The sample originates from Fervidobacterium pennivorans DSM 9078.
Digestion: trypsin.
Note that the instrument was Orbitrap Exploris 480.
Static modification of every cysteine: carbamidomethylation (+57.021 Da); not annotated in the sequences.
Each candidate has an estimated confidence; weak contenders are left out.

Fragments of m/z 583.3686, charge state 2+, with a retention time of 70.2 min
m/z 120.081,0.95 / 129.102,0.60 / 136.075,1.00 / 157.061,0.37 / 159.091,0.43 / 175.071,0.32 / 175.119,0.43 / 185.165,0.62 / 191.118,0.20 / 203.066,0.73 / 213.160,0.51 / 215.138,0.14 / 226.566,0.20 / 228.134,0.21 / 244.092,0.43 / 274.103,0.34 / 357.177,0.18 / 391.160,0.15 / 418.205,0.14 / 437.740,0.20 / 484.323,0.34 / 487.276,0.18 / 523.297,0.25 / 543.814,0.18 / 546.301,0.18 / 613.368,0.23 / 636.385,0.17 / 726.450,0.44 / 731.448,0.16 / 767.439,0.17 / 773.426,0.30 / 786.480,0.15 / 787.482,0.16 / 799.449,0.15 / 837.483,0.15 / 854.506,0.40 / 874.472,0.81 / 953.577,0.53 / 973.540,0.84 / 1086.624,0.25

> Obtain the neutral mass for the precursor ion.
1164.723 Da, calculated as (m/z − 1.00728) × 2.

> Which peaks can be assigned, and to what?
175.12: y1 +R | 484.32: y4 +PVI | 613.37: y5 +E | 726.45: y6 +L | 854.51: y7 +Q | 953.58: y8 +V | 213.16: b2 +IV | 837.48: y7-NH3 | 185.17: a2

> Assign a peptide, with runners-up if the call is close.
IVVQLEPVIR - high, 99%
Looks chimeric with: SDAFNEIVTNLKNER, charge 3, m/z 583.96; its peaks: 203.07: b2 | 274.10: b3 | 418.21: y3 | 546.30: y4 | 773.43: y6 | 874.47: y7 | 973.54: y8 | 1086.62: y9